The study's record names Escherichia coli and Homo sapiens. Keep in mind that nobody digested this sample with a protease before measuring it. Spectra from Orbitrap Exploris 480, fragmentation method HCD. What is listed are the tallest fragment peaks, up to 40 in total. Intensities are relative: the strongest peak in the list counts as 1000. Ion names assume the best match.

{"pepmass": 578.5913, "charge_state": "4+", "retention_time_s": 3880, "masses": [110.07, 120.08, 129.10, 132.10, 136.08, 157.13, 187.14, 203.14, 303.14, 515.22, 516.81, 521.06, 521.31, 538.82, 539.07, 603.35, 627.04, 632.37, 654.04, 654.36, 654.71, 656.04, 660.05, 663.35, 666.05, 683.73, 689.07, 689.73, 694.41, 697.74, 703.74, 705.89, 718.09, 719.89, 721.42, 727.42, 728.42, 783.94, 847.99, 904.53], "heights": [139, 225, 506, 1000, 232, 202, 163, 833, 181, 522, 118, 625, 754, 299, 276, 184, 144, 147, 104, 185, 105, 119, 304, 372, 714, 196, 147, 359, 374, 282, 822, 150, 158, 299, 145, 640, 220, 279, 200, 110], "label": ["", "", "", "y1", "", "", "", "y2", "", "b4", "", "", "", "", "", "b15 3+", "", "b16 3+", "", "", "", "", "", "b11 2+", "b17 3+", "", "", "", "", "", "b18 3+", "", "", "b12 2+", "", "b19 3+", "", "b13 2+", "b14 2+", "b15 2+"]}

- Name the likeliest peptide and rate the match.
  RNEDVQLRLNSIKKLSTIAL
Confidence: 99%
Runners-up: n/a

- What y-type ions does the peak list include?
  y1 and y2.

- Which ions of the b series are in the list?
  b4, b11, b12, b13, b14, b15, b16, b17, b18 and b19.

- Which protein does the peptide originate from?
  Serine/threonine-protein phosphatase 2A 65 kDa regulatory subunit A alpha isoform (PPP2R1A, P30153, Homo sapiens), residues 21 to 40 (not unique: other genes encoding it, 1).